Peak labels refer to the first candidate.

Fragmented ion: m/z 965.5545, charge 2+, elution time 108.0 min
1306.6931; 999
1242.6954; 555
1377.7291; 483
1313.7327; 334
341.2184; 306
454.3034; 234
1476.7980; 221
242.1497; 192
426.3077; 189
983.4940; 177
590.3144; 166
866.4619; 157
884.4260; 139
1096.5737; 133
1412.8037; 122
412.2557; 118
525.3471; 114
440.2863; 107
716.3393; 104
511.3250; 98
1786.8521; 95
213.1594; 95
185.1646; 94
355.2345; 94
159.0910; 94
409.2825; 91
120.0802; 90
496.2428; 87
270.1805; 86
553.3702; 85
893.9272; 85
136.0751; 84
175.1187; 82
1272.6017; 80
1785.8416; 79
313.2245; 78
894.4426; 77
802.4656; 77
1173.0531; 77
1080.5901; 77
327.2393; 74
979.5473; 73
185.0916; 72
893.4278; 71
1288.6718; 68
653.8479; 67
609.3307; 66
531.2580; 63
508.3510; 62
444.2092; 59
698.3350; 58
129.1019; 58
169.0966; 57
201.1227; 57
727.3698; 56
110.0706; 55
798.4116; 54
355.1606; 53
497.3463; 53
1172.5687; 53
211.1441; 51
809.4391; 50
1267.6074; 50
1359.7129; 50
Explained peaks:
* 496.24 = y4
* 609.33 = y5 +L
* 809.44 = y7 +SL
* 866.46 = y8 +G
* 979.55 = y9 +L
* 1080.59 = y10 +T
* 1306.69 = y12 +PE
* 653.85 = y12^2
* 1377.73 = y13 +A
* 1476.80 = y14 +V
* 213.16 = b2 +VL
* 341.22 = b4 +AG
* 454.30 = b5 +L
* 553.37 = b6 +V
* 129.10 = y1-H2O
* 802.47 = y8-CH4SO
* 1242.70 = y12-CH4SO
* 1288.67 = y12-H2O
* 1313.73 = y13-CH4SO
* 1359.71 = y13-H2O
* 1412.80 = y14-CH4SO
* 185.16 = a2
* 313.22 = a4
* 426.31 = a5
* 242.15 = internal LAG
* 270.18 = internal GLV
* 355.23 = internal LAGL
Likeliest peptide: VLAGLVAPETLGSLLM[Oxidation]TTK
Estimated confidence: 0.99
Next best: -
Elemental formula: C86H152N20O27S
Calculated monoisotopic mass: 1929.0857 Da
Precursor mass error: +4.6 ppm
Intensity explained: 62%
Protein match: Coatomer subunit gamma (TGME49_273370, A0A125YNC3)
Organism: Toxoplasma gondii
Precursor neutral mass: 1929.094 Da
Residues whose order the peaks leave open: V1-L2, A3-G4, P8-E9, S13-L14, M16-K19

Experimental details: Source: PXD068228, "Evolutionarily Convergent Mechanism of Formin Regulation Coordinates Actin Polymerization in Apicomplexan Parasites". Derived from Toxoplasma gondii ME49. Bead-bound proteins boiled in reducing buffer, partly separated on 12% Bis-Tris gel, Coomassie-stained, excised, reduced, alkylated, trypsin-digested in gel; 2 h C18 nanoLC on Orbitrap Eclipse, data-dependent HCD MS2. The digestion used trypsin. The instrument was Orbitrap Eclipse.